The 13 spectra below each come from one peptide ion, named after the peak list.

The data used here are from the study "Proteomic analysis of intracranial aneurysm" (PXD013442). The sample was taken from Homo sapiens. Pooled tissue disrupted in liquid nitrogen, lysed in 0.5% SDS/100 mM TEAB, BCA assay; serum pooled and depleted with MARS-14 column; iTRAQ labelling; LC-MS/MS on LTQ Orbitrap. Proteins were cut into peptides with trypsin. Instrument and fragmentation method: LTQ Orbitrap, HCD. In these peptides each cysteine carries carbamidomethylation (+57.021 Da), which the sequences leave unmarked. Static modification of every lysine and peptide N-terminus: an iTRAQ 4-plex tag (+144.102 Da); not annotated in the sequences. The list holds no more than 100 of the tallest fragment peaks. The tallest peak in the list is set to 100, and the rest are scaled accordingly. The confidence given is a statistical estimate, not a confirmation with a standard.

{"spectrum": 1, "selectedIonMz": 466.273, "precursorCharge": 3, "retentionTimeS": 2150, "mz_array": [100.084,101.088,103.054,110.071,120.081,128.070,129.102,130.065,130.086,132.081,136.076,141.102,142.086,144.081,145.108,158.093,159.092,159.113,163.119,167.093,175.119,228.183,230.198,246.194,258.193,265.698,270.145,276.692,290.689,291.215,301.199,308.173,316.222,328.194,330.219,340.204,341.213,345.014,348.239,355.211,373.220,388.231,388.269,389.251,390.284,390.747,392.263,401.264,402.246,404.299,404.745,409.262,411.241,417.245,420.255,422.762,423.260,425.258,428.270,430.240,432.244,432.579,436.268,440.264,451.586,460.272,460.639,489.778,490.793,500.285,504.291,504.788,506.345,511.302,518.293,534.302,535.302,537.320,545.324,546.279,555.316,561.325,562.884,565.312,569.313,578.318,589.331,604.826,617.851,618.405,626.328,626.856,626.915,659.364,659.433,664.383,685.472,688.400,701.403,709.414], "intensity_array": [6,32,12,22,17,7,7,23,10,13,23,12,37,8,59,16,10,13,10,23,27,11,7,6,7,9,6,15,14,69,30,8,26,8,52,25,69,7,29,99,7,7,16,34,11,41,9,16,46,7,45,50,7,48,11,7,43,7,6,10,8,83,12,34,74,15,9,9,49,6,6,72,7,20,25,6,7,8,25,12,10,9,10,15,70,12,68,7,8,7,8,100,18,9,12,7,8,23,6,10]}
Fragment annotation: y(1) +R 175.119 | y(3) +LT 389.251 | y(4) +E 518.293 | y(5) +A 589.331 | y(6) +V 688.400 | y(8)²⁺ +KE 545.324 | b(1) +Y 308.173 | b(2)²⁺ +K 290.689 | b(3) +E 709.414 | b(3)²⁺ 355.211 | b(4)²⁺ +V 404.745 | b(5)²⁺ +A 440.264 | b(6)²⁺ +E 504.788 | b(7)²⁺ +L 561.325 | y(1)-NH3 158.093 | y(4)-H2O 500.285 | precursor-H2O³⁺ 460.272 | Y immonium 136.076 | whole tag 145.108
Interpretation: YKEVAELTR [0.99]

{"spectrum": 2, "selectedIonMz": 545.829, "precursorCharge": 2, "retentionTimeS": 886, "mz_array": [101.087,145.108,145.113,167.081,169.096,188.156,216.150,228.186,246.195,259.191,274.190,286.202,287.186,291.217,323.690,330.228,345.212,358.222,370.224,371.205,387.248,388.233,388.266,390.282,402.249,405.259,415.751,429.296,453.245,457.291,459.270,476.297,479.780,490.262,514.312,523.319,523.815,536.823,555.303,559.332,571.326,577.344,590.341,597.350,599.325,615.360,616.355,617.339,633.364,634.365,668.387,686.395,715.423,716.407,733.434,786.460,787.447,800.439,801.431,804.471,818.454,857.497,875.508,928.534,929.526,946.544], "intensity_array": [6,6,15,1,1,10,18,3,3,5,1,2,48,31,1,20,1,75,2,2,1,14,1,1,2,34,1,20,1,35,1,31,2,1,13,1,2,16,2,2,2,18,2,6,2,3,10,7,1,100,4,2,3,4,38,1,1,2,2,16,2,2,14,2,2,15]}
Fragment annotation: y(1) +K 291.217 | y(2) +N 405.259 | y(3) +A 476.297 | y(4) +T 577.344 | y(5) +G 634.365 | y(6) +V 733.434 | y(7) +A 804.471 | y(8) +A 875.508 | b(1) +A 216.150 | b(2) +A 287.186 | b(3) +A 358.222 | b(4) +V 457.291 | b(5) +G 514.312 | b(6) +T 615.360 | b(7) +A 686.395 | b(8) +N 800.439 | y(1)-NH3 274.190 | y(2)-H2O 387.248 | y(2)-NH3 388.233 | y(3)-NH3 459.270 | y(4)-H2O 559.332 | y(5)-H2O 616.355 | y(5)-NH3 617.339 | y(6)-H2O 715.423 | y(6)-NH3 716.407 | y(7)-H2O 786.460 | y(7)-NH3 787.447 | y(8)-H2O 857.497 | b(6)-H2O 597.350 | b(7)-H2O 668.387 | a(2) 259.191 | a(3) 330.228 | a(4) 429.296 | precursor-H2O²⁺ 536.823
Interpretation: AAAVGTANK [0.99]

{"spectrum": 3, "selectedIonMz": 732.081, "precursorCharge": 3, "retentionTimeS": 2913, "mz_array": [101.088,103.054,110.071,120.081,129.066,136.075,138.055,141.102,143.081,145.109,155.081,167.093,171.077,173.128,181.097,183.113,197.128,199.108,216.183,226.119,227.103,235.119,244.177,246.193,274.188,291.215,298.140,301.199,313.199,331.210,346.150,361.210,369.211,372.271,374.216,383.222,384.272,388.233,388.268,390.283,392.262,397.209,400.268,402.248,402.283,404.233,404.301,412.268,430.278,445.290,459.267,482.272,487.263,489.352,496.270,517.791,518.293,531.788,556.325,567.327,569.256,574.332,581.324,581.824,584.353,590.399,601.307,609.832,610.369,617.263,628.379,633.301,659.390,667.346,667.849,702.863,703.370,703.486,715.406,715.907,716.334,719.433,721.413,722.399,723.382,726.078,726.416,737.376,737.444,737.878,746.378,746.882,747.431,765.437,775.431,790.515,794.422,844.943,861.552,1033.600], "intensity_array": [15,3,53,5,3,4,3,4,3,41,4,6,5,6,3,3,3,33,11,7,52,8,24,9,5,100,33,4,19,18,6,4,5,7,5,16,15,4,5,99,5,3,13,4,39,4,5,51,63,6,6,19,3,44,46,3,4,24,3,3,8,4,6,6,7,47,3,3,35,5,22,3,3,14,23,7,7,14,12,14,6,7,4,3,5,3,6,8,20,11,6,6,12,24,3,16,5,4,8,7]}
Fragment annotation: y(1) +K 291.215 | y(2) +V 390.283 | y(3) +V 489.352 | y(4) +T 590.399 | y(5) +L 703.486 | y(6) +S 790.515 | y(7) +A 861.552 | y(9) +GD 1033.600 | y(13)²⁺ 715.406 | b(1) +V 244.177 | b(2) +S 331.210 | b(3) +V 430.278 | b(5) +PT 628.379 | b(6) +H 765.437 | b(6)²⁺ 383.222 | b(8)²⁺ +PE 496.270 | b(9)²⁺ +A 531.788 | b(10)²⁺ +V 581.324 | b(11)²⁺ +G 609.832 | b(12)²⁺ +D 667.346 | b(13)²⁺ +A 702.863 | b(14)²⁺ +S 746.378 | y(1)-NH3 274.188 | y(2)-H2O 372.271 | b(2)-H2O 313.199 | b(3)-H2O 412.268 | b(5)-H2O 610.369 | b(6)-H2O 747.431 | b(6)-H2O²⁺ 374.216 | b(8)-H2O²⁺ 487.263 | b(14)-H2O²⁺ 737.376 | a(1) 216.183 | a(3) 402.283 | a(6) 737.444 | precursor-H2O³⁺ 726.078 | int(PT-H2O) 181.097 | int(VP) 197.128 | int(PT) 199.108 | int(PE) 227.103 | int(HP) 235.119 | int(PEA) 298.140 | int(PEAV) 397.209 | int(PEAVGD) 569.256 | int(PTHPEA) 633.301 | H immonium 110.071 | whole tag 145.109 | b(10)²⁺ isotope 581.824 | b(12)²⁺ isotope 667.849 | b(13)²⁺ isotope 703.370 | y(13)²⁺ isotope 715.907 | precursor-H2O³⁺ isotope 726.416 | b(14)-H2O²⁺ isotope 737.878 | b(14)²⁺ isotope 746.882
Interpretation: VSVPTHPEAVGDASLTVVK [0.99]

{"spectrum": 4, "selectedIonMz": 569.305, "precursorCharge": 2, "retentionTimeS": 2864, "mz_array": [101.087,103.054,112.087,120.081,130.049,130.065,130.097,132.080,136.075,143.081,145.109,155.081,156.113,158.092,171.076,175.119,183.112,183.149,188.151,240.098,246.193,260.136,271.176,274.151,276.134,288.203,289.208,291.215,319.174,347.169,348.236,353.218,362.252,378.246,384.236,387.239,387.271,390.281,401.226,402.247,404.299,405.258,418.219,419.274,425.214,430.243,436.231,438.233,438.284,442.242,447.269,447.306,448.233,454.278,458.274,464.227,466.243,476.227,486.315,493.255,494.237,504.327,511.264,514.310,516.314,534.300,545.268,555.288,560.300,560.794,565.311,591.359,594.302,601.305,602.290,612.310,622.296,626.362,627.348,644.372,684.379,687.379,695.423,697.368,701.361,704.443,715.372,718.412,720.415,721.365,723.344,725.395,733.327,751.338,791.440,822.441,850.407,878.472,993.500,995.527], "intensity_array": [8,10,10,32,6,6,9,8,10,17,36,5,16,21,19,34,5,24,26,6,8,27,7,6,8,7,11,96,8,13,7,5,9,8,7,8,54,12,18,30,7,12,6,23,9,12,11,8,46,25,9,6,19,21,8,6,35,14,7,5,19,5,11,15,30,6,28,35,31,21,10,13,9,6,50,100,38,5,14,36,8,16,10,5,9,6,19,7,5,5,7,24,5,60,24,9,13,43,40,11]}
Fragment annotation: y(1) +R 175.119 | y(2) +L 288.203 | y(3) +V 387.271 | y(4) +E 516.314 | y(5) +Q 644.372 | y(6) +F 791.440 | y(7) +S 878.472 | b(1) +D 260.136 | b(2) +S 347.169 | b(3) +F 494.237 | b(4) +Q 622.296 | b(5) +E 751.338 | b(6) +V 850.407 | y(1)-NH3 158.092 | y(2)-NH3 271.176 | y(5)-H2O 626.362 | y(5)-NH3 627.348 | b(3)-H2O 476.227 | b(5)-H2O 733.327 | a(2) 319.174 | a(3) 466.243 | a(4) 594.302 | a(5) 723.344 | precursor-H2O²⁺ 560.300 | precursor-NH3²⁺ 560.794 | R-NH3 immonium 112.087 | F immonium 120.081 | whole tag 145.109
Interpretation: DSFQEVLR [0.99]

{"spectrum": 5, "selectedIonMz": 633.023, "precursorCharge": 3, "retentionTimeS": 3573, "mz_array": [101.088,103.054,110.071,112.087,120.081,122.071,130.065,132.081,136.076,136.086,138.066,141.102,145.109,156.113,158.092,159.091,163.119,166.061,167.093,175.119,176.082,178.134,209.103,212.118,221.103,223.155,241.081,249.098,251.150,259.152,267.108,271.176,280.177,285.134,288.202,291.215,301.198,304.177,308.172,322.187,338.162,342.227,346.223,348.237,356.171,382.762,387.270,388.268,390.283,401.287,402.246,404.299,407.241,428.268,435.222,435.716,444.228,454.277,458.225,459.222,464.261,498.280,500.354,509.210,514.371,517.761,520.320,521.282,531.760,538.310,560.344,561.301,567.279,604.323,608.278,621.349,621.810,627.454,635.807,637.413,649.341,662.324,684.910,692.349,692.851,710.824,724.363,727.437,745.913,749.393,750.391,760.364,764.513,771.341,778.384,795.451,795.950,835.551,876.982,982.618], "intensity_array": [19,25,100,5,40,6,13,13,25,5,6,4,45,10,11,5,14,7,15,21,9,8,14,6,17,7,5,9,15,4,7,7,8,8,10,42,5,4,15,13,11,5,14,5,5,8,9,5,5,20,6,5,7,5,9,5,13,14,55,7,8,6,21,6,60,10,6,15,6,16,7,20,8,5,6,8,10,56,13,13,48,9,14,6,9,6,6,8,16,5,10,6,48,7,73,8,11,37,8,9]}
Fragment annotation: y(1) +R 175.119 | y(2) +L 288.202 | y(3) +I 401.287 | y(4) +L 514.371 | y(5) +L 627.454 | y(6) +H 764.513 | y(6)²⁺ 382.762 | y(7) +A 835.551 | y(8) +F 982.618 | y(9)²⁺ +H 560.344 | y(13)²⁺ 745.913 | y(14)²⁺ +V 795.451 | b(1) +Y 308.172 | b(2) +V 407.241 | b(3) +G 464.261 | b(4) +G 521.282 | b(5) +Q 649.341 | b(6) +E 778.384 | b(7)²⁺ +H 458.225 | b(8)²⁺ +F 531.760 | b(9)²⁺ +A 567.279 | b(10)²⁺ +H 635.807 | b(11)²⁺ +L 692.349 | y(1)-NH3 158.092 | y(2)-NH3 271.176 | a(1) 280.177 | a(5) 621.349 | a(6) 750.391 | int(AH) 209.103 | int(HL-CO) 223.155 | int(EH-H2O) 249.098 | int(HL) 251.150 | int(EH) 267.108 | int(HF) 285.134 | int(AHL) 322.187 | int(HFA) 356.171 | H immonium 110.071 | R-NH3 immonium 112.087 | F immonium 120.081 | Y immonium 136.076 | whole tag 145.109 | b(11)²⁺ isotope 692.851 | y(14)²⁺ isotope 795.950
Interpretation: YVGGQEHFAHLLILR [0.99]

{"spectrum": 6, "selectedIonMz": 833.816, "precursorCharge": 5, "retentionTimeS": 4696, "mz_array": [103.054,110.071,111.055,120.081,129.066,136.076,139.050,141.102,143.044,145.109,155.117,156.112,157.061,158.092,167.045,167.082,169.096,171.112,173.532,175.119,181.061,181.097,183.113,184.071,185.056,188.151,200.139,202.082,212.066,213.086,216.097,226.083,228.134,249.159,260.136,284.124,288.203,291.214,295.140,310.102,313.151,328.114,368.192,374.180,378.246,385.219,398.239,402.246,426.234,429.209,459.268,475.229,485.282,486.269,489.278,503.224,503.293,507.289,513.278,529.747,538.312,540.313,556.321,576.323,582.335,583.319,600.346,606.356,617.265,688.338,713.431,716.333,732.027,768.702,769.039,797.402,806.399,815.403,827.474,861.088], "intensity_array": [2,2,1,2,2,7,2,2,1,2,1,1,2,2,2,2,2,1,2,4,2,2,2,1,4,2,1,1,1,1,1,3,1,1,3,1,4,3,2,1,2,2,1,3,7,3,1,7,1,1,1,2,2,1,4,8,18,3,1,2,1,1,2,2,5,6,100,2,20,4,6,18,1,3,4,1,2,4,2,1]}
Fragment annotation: y(1) +R 175.119 | y(2) +L 288.203 | y(3) +N 402.246 | y(4) +T 503.293 | y(5) +P 600.346 | y(6) +I 713.431 | y(7) +N 827.474 | b(1) +D 260.136 | b(2) +N 374.180 | b(3) +E 503.224 | b(4) +N 617.265 | b(5) +V 716.333 | b(6) +V 815.403 | b(17)³⁺ 768.702 | b(18)³⁺ +L 806.399 | y(1)-NH3 158.092 | y(3)-NH3 385.219 | y(4)-H2O 485.282 | y(4)-NH3 486.269 | y(5)-H2O 582.335 | y(5)-NH3 583.319 | a(3) 475.229 | a(5) 688.338 | int(NS-H2O) 184.071 | int(NI-CO) 200.139 | int(NS) 202.082 | int(TN) 216.097 | int(NI) 228.134 | int(PTN-H2O) 295.140 | int(PTN) 313.151 | int(NIPT) 426.234 | int(NSNI) 429.209 | H immonium 110.071 | Y immonium 136.076 | whole tag 145.109 | b(17)³⁺ isotope 769.039
Interpretation: DNENVVNEYSSELEKHQLYIDETVNSNIPTNLR [0.90]

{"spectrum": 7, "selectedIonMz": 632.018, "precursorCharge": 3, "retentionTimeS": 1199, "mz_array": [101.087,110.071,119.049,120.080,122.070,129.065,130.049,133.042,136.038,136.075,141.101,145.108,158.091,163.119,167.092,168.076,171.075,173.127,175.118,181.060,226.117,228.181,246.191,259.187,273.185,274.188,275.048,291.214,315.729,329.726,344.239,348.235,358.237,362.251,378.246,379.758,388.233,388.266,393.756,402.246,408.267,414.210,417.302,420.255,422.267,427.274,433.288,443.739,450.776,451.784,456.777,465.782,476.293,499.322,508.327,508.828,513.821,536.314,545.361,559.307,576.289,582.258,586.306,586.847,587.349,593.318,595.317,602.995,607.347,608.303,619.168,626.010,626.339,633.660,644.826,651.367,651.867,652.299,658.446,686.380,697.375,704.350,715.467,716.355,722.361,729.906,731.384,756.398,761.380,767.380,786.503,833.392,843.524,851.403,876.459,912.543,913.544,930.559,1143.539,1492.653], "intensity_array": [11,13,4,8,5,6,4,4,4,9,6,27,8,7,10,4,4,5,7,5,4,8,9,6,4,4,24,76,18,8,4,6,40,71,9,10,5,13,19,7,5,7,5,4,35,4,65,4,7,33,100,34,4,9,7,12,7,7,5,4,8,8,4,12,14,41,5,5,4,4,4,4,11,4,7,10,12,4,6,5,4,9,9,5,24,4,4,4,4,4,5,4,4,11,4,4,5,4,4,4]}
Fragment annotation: y(1) +K 291.214 | y(2) +A 362.251 | y(3) +A 433.288 | y(4) +C 593.318 | y(5) +E 722.361 | y(6) +E 851.403 | b(1) +K 417.302 | b(2) +Q 545.361 | b(2)²⁺ 273.185 | b(3) +L 658.446 | b(3)²⁺ 329.726 | b(4) +G 715.467 | b(4)²⁺ 358.237 | b(5) +A 786.503 | b(5)²⁺ 393.756 | b(6) +G 843.524 | b(6)²⁺ 422.267 | b(7) +S 930.559 | b(7)²⁺ 465.782 | b(9)²⁺ +IE 586.847 | b(10)²⁺ +E 651.367 | b(11)²⁺ +C 731.384 | y(1)-NH3 274.188 | y(2)-H2O 344.239 | y(4)-NH3 576.289 | y(5)-H2O 704.350 | y(6)-H2O 833.392 | b(7)-H2O 912.543 | b(7)-H2O²⁺ 456.777 | precursor-H2O³⁺ 626.010 | precursor-NH3³⁺ 626.339 | int(GA) 129.065 | C(cam) immonium 133.042 | whole tag 145.108 | b(9)²⁺ isotope 587.349 | b(10)²⁺ isotope 651.867
Interpretation: KQLGAGSIEECAAK [0.99]

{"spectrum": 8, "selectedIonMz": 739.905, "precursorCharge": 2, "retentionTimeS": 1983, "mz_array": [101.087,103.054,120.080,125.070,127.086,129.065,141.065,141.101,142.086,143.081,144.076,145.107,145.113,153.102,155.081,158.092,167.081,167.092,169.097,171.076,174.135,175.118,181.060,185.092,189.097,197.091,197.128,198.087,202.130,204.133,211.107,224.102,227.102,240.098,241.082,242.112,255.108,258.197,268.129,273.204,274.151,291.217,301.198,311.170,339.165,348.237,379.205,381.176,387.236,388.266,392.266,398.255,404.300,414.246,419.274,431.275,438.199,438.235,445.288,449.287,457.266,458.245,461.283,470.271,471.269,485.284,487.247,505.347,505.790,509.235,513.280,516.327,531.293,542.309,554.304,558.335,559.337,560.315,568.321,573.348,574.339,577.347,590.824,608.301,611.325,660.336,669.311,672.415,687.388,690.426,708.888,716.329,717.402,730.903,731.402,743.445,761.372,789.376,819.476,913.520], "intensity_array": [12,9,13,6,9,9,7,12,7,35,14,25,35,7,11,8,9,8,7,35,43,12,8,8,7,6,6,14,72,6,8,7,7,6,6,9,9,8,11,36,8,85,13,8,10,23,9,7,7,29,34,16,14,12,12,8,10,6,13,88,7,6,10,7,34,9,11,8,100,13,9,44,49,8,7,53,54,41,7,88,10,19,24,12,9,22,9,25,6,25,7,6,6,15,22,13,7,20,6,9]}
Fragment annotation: y(1) +K 291.217 | y(2) +T 392.266 | y(3) +G 449.287 | y(4) +Q 577.347 | y(5) +I 690.426 | y(6) +E 819.476 | b(1) +I 258.197 | b(4) +ASD 531.293 | b(5) +E 660.336 | b(6) +E 789.376 | y(1)-H2O 273.204 | y(3)-H2O 431.275 | y(4)-H2O 559.337 | y(4)-NH3 560.315 | y(5)-H2O 672.415 | b(3)-H2O 398.255 | b(4)-H2O 513.280 | a(3) 388.266 | precursor-H2O²⁺ 730.903 | precursor-H2O²⁺ isotope 731.402
Interpretation: IASDEEIQGTK [0.90]

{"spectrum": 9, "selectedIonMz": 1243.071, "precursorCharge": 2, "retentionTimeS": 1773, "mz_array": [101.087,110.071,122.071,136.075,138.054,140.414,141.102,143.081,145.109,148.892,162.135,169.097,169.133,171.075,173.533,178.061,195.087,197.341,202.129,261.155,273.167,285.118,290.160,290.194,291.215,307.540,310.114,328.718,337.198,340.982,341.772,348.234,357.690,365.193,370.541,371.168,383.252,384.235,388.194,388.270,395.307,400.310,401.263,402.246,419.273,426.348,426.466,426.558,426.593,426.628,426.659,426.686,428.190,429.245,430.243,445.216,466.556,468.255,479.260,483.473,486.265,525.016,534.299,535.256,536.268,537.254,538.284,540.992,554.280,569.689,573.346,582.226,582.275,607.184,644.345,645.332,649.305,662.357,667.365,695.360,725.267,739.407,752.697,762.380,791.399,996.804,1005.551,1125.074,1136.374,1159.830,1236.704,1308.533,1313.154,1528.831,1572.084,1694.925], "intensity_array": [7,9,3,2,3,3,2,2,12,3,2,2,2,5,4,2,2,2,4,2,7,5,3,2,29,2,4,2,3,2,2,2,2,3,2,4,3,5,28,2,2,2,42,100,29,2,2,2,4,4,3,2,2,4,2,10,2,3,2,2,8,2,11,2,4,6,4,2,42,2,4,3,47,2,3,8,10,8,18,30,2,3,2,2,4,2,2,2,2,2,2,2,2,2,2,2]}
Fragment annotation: y(1) +K 291.215 | y(2) +Q 419.273 | y(3) +D 534.299 | y(4) +Q 662.357 | y(5) +E 791.399 | b(1) +Q 273.167 | b(2) +D 388.194 | b(3) +G 445.216 | b(4) +H 582.275 | b(5) +L 695.360 | y(2)-H2O 401.263 | y(2)-NH3 402.246 | y(4)-H2O 644.345 | y(4)-NH3 645.332 | b(2)-NH3 371.168 | b(3)-NH3 428.190 | a(4) 554.280 | a(5) 667.365 | int(GH) 195.087 | int(DGH) 310.114 | H immonium 110.071 | Y immonium 136.075 | whole tag 145.109
Interpretation: QDGHLWCSTTSNYEQDQK [0.99]

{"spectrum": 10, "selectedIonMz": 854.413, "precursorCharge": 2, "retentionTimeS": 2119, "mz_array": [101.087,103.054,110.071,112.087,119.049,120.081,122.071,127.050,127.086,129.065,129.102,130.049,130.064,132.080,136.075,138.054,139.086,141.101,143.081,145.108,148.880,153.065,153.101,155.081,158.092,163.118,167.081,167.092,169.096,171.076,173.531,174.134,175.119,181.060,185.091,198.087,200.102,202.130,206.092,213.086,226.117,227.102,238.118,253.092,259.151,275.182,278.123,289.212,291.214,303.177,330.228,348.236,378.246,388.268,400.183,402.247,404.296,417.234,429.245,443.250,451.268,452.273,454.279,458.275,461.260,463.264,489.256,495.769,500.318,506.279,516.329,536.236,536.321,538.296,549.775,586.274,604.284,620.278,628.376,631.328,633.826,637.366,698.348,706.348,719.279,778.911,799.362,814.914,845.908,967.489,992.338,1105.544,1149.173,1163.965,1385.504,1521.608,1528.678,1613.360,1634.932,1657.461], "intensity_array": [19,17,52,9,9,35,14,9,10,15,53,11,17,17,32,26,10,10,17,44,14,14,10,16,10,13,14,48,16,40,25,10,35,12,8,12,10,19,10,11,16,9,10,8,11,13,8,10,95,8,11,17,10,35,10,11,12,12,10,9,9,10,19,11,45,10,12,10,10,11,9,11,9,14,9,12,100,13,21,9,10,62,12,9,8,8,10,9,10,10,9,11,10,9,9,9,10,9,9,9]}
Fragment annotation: y(1) +R 175.119 | y(3) +LY 451.268 | y(4) +S 538.296 | y(5) +V 637.366 | y(9) 967.489 | b(1) +G 202.130 | b(2) +T 303.177 | b(3) +W 489.256 | b(4) +D 604.284 | b(9)²⁺ 536.236 | y(1)-NH3 158.092 | b(4)-H2O 586.274 | b(11)-H2O²⁺ 620.278 | a(1) 174.134 | a(2) 275.182 | a(3) 461.260 | precursor-NH3²⁺ 845.908 | H immonium 110.071 | R-NH3 immonium 112.087 | Y immonium 136.075 | whole tag 145.108
Interpretation: GTWDHGASDVSLYR [0.99]

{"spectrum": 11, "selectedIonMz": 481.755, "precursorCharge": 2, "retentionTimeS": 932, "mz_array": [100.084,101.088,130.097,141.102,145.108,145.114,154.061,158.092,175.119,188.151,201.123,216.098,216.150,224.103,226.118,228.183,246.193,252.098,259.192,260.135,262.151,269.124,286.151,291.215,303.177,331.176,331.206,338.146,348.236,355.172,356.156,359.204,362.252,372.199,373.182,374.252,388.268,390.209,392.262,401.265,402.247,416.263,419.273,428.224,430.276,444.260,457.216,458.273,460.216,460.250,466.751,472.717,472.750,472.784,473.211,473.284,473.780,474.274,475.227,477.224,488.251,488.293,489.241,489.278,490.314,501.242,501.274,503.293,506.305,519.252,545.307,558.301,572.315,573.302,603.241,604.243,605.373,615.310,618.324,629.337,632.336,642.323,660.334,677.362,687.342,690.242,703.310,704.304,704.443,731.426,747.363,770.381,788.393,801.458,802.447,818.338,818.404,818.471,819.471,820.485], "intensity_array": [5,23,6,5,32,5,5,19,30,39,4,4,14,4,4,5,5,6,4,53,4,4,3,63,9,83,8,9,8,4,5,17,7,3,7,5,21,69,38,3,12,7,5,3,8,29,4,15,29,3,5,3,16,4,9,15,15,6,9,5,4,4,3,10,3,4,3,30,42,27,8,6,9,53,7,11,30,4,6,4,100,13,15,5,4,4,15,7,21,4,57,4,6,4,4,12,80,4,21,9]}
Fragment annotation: y(1) +R 175.119 | y(2) +Q 303.177 | y(3) +S 390.209 | y(4) +E 519.252 | y(5) +L 632.336 | y(6) +D 747.363 | b(1) +A 216.150 | b(2) +D 331.176 | b(3) +L 444.260 | b(4) +E 573.302 | b(5) +S 660.334 | b(6) +Q 788.393 | y(1)-NH3 158.092 | y(2)-NH3 286.151 | y(3)-H2O 372.199 | y(3)-NH3 373.182 | y(4)-H2O 501.242 | y(5)-NH3 615.310 | b(5)-H2O 642.323 | b(6)-H2O 770.381 | a(1) 188.151 | a(3) 416.263 | a(4) 545.307 | precursor-H2O²⁺ 472.750 | int(SQ) 216.098 | whole tag 145.108
Interpretation: ADLESQR [0.98]

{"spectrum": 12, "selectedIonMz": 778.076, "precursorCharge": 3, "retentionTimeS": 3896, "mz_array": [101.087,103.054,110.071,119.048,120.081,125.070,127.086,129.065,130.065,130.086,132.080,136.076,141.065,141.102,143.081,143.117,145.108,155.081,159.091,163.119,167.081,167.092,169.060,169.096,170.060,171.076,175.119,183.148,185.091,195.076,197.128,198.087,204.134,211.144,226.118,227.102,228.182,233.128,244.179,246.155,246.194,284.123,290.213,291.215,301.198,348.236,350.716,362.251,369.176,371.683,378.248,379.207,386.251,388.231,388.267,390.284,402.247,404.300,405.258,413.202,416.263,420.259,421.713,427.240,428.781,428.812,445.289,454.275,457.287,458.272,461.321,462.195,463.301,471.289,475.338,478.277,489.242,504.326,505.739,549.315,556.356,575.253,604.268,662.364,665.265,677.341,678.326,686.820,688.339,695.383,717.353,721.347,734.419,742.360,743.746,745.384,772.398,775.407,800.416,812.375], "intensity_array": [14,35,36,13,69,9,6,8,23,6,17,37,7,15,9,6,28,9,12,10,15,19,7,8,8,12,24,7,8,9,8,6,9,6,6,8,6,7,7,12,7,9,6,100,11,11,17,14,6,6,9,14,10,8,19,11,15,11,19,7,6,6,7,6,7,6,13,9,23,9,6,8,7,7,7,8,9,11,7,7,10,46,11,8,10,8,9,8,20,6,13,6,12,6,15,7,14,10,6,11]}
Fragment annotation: y(1) +K 291.215 | y(2) +N 405.258 | y(3) +V 504.326 | y(5) +TE 734.419 | b(6) 575.253 | b(7) +I 688.339 | b(8)²⁺ +H 413.202 | b(10)²⁺ +QG 505.739 | b(13)²⁺ +FQS 686.820 | y(2)-NH3 388.231 | precursor-NH3³⁺ 772.398 | int(IHQ) 379.207 | H immonium 110.071 | F immonium 120.081 | whole tag 145.108
Interpretation: SGGGGDIHQGFQSLLTEVNK [0.90]

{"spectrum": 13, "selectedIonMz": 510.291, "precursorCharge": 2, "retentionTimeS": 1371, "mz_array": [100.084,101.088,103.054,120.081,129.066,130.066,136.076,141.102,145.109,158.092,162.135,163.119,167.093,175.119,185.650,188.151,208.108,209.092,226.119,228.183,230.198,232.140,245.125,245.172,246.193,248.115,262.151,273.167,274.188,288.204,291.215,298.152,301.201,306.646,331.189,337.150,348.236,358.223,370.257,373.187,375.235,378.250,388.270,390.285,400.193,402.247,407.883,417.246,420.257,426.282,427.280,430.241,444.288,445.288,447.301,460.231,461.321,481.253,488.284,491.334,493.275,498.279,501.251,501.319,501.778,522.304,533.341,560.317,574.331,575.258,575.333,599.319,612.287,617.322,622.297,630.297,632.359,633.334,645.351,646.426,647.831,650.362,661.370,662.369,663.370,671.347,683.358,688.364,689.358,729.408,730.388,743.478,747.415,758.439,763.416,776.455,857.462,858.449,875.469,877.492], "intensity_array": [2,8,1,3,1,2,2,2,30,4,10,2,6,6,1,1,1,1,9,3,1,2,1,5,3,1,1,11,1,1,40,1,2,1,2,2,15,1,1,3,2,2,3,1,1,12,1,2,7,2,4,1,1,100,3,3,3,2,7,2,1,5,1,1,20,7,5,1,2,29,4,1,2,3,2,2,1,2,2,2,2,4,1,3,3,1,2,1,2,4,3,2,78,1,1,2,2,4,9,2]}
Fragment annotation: y(1) +R 175.119 | y(2) +S 262.151 | y(3) +I 375.235 | y(4) +F 522.304 | y(5) +Q 650.362 | y(6) +P 747.415 | b(1) +Q 273.167 | b(3) +PQ 498.279 | b(4) +F 645.351 | b(5) +I 758.439 | y(1)-NH3 158.092 | y(2)-NH3 245.125 | y(5)-NH3 633.334 | y(6)-H2O 729.408 | y(6)-NH3 730.388 | b(3)-NH3 481.253 | a(1) 245.172 | precursor-NH3²⁺ 501.778 | int(PQF) 373.187 | F immonium 120.081 | whole tag 145.109
Interpretation: QPQFISR [0.99]